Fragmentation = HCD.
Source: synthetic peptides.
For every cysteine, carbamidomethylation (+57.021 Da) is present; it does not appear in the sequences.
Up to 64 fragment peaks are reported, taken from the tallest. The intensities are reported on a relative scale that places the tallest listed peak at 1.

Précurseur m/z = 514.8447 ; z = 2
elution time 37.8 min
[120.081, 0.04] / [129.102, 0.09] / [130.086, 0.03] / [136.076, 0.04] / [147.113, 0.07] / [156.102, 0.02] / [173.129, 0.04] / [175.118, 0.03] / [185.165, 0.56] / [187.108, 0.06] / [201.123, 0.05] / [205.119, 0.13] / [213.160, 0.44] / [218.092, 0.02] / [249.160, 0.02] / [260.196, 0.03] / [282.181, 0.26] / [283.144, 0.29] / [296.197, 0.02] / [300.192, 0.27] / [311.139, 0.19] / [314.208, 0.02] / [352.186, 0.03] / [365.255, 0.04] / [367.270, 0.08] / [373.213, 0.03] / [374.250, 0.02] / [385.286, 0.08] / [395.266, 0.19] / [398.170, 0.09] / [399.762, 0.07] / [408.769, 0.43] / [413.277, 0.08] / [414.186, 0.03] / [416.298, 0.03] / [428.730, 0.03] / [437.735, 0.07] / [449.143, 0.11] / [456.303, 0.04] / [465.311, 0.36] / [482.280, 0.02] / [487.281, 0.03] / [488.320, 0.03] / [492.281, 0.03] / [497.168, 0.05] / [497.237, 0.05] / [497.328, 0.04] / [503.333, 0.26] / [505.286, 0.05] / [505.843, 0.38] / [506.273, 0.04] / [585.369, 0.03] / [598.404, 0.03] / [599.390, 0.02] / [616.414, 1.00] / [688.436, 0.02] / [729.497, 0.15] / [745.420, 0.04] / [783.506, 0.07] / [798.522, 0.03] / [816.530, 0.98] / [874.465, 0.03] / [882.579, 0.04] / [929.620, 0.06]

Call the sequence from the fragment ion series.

The uncharged mass of the precursor at m/z 514.8447 (2+) is 1027.675 Da.

From the C-terminus, the y series, with water plus one proton (19.018) as its origin:
y1 147.113: +128.095 = K
y2 260.196: +113.083 = L/I
y3 416.298: +156.102 = R
y4 503.333: +87.035 = S
y5 616.414: +113.081 = L/I
y6 729.497: +113.083 = L/I
y7 816.530: +87.033 = S
y8 929.620: +113.090 = L/I
What remains between the final y ion and the whole peptide (MH+)? 99.06 = V

b series, read from the N-terminus, beginning at a proton (1.007):
b2 213.160: +212.153 = perhaps L/I + V (order unknown)
b3 300.192: +87.032 = S
b4 413.277: +113.085 = L/I
b(n) 882.579: +469.302 = an unread stretch
The whole peptide (MH+ - H2O) lies 128.09 above the last b ion, matching K

The peptide assignment is VLSILSRLK, for which the calculated mass is 1027.675 Da. Note that the steps do not separate L from I.

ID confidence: 99%
Ions assigned: 129.102 y1-H2O, 130.086 y1-NH3, 147.113 y1, 173.129 internal LS-CO, 185.165 a2, 201.123 internal LS, 213.160 b2, 260.196 y2, 282.181 b3-H2O, 296.197 internal LSI-H2O, 300.192 b3, 314.208 internal LSI, 365.255 y6++, 395.266 b4-H2O, 399.762 y7-H2O++, 408.769 y7++, 413.277 b4, 416.298 y3, 456.303 y8-H2O++, 465.311 y8++, 503.333 y4, 505.843 precursor-H2O++, 598.404 y5-H2O, 599.390 y5-NH3, 616.414 y5, 729.497 y6, 798.522 y7-H2O, 816.530 y7, 882.579 b8, 929.620 y8